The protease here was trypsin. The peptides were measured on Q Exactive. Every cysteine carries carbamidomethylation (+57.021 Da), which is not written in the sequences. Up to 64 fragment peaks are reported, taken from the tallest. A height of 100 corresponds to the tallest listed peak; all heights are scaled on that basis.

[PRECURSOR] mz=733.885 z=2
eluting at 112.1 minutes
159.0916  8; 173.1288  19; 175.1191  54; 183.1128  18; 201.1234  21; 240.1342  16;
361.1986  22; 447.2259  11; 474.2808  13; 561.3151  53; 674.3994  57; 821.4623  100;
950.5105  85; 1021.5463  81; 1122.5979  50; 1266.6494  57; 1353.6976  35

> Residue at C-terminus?
Arginine, symbol R.

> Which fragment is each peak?
ion	m/z
y1	175.1191
y2	361.1986
y3	474.2808
y4	561.3151
y5	674.3994
y6	821.4623
y7	950.5105
y8	1021.5463
y9	1122.5979
y11	1266.6494
b2	201.1234
b2-18	183.1128
b3-18	240.1342
a2	173.1288
imm(W)	159.0916

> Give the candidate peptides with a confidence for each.
LSGSTAEFLSIWR, firm

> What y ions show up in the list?
y1, y2, y3, y4, y5, y6, y7, y8, y9 and y11.

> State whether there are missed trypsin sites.
Missed cleavages: none.